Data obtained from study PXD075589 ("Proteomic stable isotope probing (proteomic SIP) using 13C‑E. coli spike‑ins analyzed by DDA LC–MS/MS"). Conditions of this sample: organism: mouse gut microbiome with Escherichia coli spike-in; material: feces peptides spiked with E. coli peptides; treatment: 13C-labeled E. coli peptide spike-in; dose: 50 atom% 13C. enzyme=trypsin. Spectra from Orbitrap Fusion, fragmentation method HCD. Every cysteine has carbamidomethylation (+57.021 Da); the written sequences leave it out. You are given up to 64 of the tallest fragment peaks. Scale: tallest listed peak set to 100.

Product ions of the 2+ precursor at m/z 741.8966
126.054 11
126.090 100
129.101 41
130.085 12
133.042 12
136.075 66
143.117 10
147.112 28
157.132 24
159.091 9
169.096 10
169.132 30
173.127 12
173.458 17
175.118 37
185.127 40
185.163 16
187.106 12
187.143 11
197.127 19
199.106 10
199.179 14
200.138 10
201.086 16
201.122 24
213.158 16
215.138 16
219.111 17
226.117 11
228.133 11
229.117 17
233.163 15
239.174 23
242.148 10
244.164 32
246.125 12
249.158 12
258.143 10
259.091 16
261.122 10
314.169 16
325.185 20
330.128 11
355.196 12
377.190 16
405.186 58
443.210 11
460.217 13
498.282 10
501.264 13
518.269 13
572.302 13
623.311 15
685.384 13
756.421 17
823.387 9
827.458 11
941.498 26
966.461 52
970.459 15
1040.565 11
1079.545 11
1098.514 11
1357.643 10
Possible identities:
1) LAEEVNAALAGAEPK (confidence 99%)
Modifications: none; Calculated mass: 1481.7726 Da; Precursor mass error: +4.1 ppm; Bonds covered: 11 of 14; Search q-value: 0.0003; Measured neutral mass: 1481.779 Da
Peak assignments:
129.101,y1-H2O
130.085,y1-NH3
147.112,y1
157.132,a2
185.127,b2
242.148,internal LAG
244.164,y2
314.169,b3
330.128,internal AEE
355.196,y3-H2O
443.210,b4
501.264,y5
572.302,y6
685.384,y7
756.421,y8
827.458,y9
941.498,y10
1040.565,y11